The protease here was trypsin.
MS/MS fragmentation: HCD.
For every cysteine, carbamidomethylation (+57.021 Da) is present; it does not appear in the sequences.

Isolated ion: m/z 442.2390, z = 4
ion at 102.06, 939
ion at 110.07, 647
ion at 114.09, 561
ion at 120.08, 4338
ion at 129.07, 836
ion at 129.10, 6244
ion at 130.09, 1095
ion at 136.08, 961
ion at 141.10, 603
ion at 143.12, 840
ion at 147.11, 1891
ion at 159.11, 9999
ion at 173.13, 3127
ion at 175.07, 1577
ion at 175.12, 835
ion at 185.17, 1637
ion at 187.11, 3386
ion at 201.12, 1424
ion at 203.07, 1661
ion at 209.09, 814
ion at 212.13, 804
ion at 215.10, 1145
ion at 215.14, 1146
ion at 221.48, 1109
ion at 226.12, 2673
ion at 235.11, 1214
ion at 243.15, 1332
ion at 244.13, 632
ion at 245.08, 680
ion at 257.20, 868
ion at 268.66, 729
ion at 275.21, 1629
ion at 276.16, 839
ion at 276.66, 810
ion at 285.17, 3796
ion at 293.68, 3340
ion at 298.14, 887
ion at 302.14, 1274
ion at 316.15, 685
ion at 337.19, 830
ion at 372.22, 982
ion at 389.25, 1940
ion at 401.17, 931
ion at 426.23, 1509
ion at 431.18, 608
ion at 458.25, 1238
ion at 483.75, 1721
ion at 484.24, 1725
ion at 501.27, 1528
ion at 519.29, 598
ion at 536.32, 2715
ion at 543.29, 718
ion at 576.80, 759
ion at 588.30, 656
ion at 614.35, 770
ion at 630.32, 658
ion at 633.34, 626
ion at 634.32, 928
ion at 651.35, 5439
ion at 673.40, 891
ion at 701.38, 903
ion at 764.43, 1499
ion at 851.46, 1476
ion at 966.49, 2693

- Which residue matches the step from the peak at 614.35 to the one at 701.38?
  Difference 87.03, in line with serine (S) (residue mass 87.03).

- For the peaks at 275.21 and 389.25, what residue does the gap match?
  gap=114.04; residue=asparagine (N); residue mass=114.04

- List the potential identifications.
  {"KKDEISVDSLDFNKK": 0.99}

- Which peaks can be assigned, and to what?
  102.06 immonium E, 120.08 immonium F, 129.10 b2 2+, 130.09 y1-NH3, 147.11 y1, 159.11 internal-SV-CO, 173.13 internal-IS-CO, 175.07 internal-DS-CO, 187.11 internal-SV, 201.12 internal-IS, 203.07 internal-DS, 215.10 internal-VD, 243.15 internal-NK, 244.13 internal-KD, 245.08 internal-DE, 257.20 b2, 268.66 y4 2+, 275.21 y2, 298.14 internal-DSL-H2O, 302.14 internal-SVD, 316.15 internal-DSL, 372.22 b3, 389.25 y3, 426.23 y7 2+, 431.18 internal-DSLD, 483.75 y8 2+, 484.24 b4-NH3, 501.27 b4, 519.29 y4-NH3, 536.32 y4, 576.80 y10 2+, 614.35 b5, 633.34 y11 2+, 634.32 y5-NH3, 651.35 y5, 701.38 b6, 764.43 y6, 851.46 y7, 966.49 y8

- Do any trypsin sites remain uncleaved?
  3 skipped, after K1, K2 and K14.